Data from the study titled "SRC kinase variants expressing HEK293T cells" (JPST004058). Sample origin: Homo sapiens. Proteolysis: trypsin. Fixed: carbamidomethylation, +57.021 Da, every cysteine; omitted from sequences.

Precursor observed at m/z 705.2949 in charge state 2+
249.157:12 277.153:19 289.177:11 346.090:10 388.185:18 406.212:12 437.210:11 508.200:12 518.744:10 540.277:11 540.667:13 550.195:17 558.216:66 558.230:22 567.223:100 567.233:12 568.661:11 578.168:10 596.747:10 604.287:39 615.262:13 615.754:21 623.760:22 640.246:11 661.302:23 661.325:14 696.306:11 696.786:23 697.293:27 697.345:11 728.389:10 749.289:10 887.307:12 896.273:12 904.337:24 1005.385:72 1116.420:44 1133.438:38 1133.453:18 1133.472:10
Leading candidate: YLQTY(+79.97)GEWNR [probable, 90%]
Mods: phosphorylation on Y5; Monoisotopic mass: 1408.5813 Da; Mass error: -4.3 ppm; Bonds covered: 6 of 9; Protein match: WD repeat-containing protein 11 (WDR11, Q9BZH6); Position in protein: 1082-1091; Species: Homo sapiens; Measured neutral mass: 1408.575 Da; Stretches of unproven order: E7-R10
What each peak is:
249.157 12 a2
277.153 19 b2
289.177 11 n/a
346.090 10 n/a
388.185 18 b3-NH3
406.212 12 n/a
437.210 11 n/a
508.200 12 n/a
518.744 10 n/a
540.277 11 n/a
540.667 13 n/a
550.195 17 n/a
558.216 66 y8-H2O++
558.230 22 n/a
567.223 100 y8++
567.233 12 n/a
568.661 11 n/a
578.168 10 n/a
596.747 10 n/a
604.287 39 y4
615.262 13 y9-NH3++
615.754 21 n/a
623.760 22 y9++
640.246 11 n/a
661.302 23 y5
661.325 14 n/a
696.306 11 precursor-H2O++
696.786 23 precursor-NH3++
697.293 27 precursor-NH3++ isotope
697.345 11 n/a
728.389 10 n/a
749.289 10 b5
887.307 12 y6-NH3
896.273 12 n/a
904.337 24 y6
1005.385 72 y7
1116.420 44 y8-NH3
1133.438 38 y8
1133.453 18 n/a
1133.472 10 n/a